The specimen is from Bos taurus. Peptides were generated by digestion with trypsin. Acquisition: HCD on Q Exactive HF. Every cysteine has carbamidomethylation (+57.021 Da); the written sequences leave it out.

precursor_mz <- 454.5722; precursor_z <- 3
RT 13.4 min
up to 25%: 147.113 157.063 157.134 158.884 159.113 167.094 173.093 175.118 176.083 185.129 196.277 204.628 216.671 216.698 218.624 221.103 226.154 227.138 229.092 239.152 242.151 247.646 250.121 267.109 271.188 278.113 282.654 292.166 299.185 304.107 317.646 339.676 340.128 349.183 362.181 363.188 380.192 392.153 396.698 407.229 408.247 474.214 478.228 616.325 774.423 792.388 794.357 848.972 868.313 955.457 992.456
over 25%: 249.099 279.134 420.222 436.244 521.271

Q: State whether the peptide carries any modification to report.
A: The answer is no.

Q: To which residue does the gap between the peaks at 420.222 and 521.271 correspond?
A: The separation is 101.049, consistent with threonine (T) at residue mass 101.048.

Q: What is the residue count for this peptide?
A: It contains 13 residues.

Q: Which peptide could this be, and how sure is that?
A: LQKPTDSATASSR - 0.99

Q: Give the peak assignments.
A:
521.271 → y5+
420.222 → y4+
175.118 → y1+
349.183 → y3+
794.357 → y8+
242.151 → b2+
992.456 → y10+

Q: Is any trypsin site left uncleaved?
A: The peptide contains none.